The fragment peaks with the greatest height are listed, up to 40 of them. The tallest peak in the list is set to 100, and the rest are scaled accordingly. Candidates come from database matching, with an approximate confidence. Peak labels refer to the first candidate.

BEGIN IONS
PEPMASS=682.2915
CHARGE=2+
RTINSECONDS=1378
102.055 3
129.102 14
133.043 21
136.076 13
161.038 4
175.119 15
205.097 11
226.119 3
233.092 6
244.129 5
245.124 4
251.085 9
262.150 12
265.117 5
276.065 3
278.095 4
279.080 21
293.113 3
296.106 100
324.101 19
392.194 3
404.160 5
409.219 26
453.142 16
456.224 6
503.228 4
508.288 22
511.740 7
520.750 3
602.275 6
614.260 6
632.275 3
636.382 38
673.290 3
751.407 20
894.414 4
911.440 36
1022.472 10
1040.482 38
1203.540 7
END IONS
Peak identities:
m/z 102.055: Imm-E
m/z 133.043: a1
m/z 136.076: Imm-Y
m/z 175.119: y1
m/z 244.129: internal DK
m/z 245.124: y2-NH3
m/z 262.150: y2
m/z 265.117: internal YE-CO
m/z 276.065: internal C[Carbamidomethyl]D
m/z 293.113: internal YE
m/z 296.106: a2
m/z 324.101: b2
m/z 392.194: y3-NH3
m/z 404.160: internal C[Carbamidomethyl]DK
m/z 409.219: y3
m/z 453.142: b3
m/z 456.224: y7^2+
m/z 503.228: internal C[Carbamidomethyl]DKV
m/z 508.288: y4
m/z 511.740: y8-H2O^2+
m/z 602.275: y9^2+
m/z 636.382: y5
m/z 673.290: precursor-H2O^2+
m/z 751.407: y6
m/z 894.414: y7-NH3
m/z 911.440: y7
m/z 1022.472: y8-H2O
m/z 1040.482: y8
m/z 1203.540: y9
Best match: C[Carbamidomethyl]YEC[Carbamidomethyl]DKVFSR (prob. 0.99)
Molecular formula: C57H86N16O19S2 | Precursor error: -0.9 ppm | Intensity explained: 84% | Backbone bonds with an ion: 9 of 9 | Neutral mass: 1362.568 Da | Stretches of unproven order: none

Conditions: Recorded for this sample: run type: standard. Fragmentation type: HCD. No biological sample was used; the peptides were synthesised.